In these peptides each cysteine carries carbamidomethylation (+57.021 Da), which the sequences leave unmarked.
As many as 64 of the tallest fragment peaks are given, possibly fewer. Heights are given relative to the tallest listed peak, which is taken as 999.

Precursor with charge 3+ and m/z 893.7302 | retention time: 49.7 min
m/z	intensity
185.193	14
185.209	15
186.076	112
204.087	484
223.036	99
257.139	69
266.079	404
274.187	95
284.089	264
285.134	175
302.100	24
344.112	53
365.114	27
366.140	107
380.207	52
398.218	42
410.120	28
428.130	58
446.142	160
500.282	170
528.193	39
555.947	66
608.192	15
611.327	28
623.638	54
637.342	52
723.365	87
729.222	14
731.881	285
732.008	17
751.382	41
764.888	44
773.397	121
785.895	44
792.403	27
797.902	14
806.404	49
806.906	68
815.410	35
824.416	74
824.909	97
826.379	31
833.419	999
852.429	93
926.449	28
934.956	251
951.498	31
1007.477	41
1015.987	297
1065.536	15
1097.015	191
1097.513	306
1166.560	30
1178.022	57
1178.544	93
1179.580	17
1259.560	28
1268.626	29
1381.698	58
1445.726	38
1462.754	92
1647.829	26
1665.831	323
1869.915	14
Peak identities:
274.187 y2
500.282 y4
637.342 y5
751.382 y6
852.429 y7
951.498 y8
1065.536 y9
285.134 b2
398.218 b3
611.327 b5
380.207 b3-H2O
257.139 a2
186.076 oxonium HexNAc-H2O
204.087 oxonium HexNAc
366.140 oxonium HexHexNAc
528.193 oxonium Hex2HexNAc
555.947 Y1+++
623.638 Y2+++
731.881 Y0++
833.419 Y1++
934.956 Y2++
1015.987 Y3++
1097.015 Y4++
1462.754 Y0
1665.831 Y1
1097.513 Y4++ 13C
Best candidate: HFIN(HexNAc2Hex5)VTNHPEVR
P(correct): 0.90
Mods: an N-glycan of composition HexNAc2Hex5 on N4
Formula: C111H175N23O53
Calculated mass: 2678.1706 Da
Mass error: -0.7 ppm
From protein: Vitellogenin (NEMVEDRAFT_v1g205229, A7S177)
Residues: 620-631

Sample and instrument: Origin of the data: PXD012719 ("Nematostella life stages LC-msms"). Sample species: Nematostella vectensis. The sample was digested using trypsin. The instrument was Q Exactive, and the fragmentation method was HCD.